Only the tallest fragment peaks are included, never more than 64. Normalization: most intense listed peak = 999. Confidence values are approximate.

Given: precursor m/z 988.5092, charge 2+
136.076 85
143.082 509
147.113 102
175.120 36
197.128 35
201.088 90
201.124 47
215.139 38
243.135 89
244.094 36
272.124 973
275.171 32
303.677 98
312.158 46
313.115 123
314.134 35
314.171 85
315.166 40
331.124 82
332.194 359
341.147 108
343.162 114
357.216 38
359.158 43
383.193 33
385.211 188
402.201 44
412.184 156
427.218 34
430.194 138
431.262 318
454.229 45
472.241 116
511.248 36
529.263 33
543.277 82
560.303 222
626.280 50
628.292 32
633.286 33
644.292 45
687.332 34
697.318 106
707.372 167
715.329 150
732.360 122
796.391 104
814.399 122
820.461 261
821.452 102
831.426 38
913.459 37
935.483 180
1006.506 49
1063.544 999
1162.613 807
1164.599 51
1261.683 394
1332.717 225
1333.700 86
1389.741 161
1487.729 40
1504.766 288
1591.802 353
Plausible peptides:
1. AAELSN[Deamidated]GAVVGADLFEVGQK [confident]
Chemical formula: C86H138N22O31
Calculated monoisotopic mass: 1974.9898 Da
Precursor error: +7.1 ppm
Backbone bonds with an ion: 17 of 19
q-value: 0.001
Measured neutral mass: 1975.004 Da
Assignments: 1063.544 y10; 272.124 b3; 1162.613 y11; 143.082 b2; 1261.683 y12; 332.194 y3; 1591.802 y16; 431.262 y4; 1504.766 y15; 820.461 y7; 1332.717 y13; 560.303 y5; 385.211 b4; 935.483 y8; 707.372 y6; 1389.741 y14; 715.329 b8; 814.399 b9; 472.241 b5; 343.162 internal N[Deamidated]GAV; 697.318 b8-H2O; 147.113 y1; 201.088 internal AE; 243.135 internal EL; 314.171 internal AEL; 331.124 internal SN[Deamidated]GA; 543.277 y5-NH3; 626.280 b7-H2O; 201.124 internal LS; 644.292 b7; 454.229 b5-H2O; 315.166 y3-NH3; 1487.729 y15-NH3; 215.139 internal EL-CO; 357.216 a4; 913.459 b10; 244.094 internal N[Deamidated]GA; 687.332 a8; 275.171 y2

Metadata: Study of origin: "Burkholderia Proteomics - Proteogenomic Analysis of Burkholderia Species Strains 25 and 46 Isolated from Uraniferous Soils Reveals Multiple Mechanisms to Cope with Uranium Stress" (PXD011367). Sample origin: Burkholderia sp. H5.7(2011). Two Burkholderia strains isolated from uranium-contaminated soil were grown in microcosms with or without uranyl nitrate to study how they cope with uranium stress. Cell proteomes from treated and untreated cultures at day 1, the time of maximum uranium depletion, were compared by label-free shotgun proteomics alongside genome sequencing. Sample conditions: strain: SRS-46; genome: SAMN08567954; material: cells; treatment: untreated (no uranium); dose: 0 µM uranium; time: 1 day; medium: 4 M medium with 0.04% yeast extract. The sample was digested using trypsin. Acquisition was done on Q Exactive.